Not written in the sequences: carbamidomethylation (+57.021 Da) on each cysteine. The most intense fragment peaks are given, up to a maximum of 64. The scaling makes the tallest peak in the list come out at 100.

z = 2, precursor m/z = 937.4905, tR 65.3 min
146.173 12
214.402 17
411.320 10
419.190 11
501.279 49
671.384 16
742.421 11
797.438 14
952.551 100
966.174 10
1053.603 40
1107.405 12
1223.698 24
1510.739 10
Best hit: SVDTTM(ox)GLTPLAGLPGATR
Confidence: 0.90
Modified residues: oxidation on M6; Calculated mass: 1872.9615 Da; Matched intensity: 72%; Cleavages seen: 6 of 18; Source protein: Probable acetate kinase (ASPBRDRAFT_51827, A0A1L9UX41); Order not fixed by the main ion series: S1-M6, G7-L8, P10-L11, G13-L14, P15-R19
Interpreted peaks:
501.28 y5
671.38 y7 +GL
742.42 y8 +A
952.55 y10 +PL
1053.60 y11 +T
1223.70 y13 +GL

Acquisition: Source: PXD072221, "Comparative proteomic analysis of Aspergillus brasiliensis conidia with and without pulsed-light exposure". The sample analysed here came from Aspergillus brasiliensis CBS 101740. Sample conditions: strain: CBS 101740; material: conidia; treatment: untreated control; dose: 0 J/cm2. The sample was digested using trypsin. For these measurements the instrument was Q Exactive HF.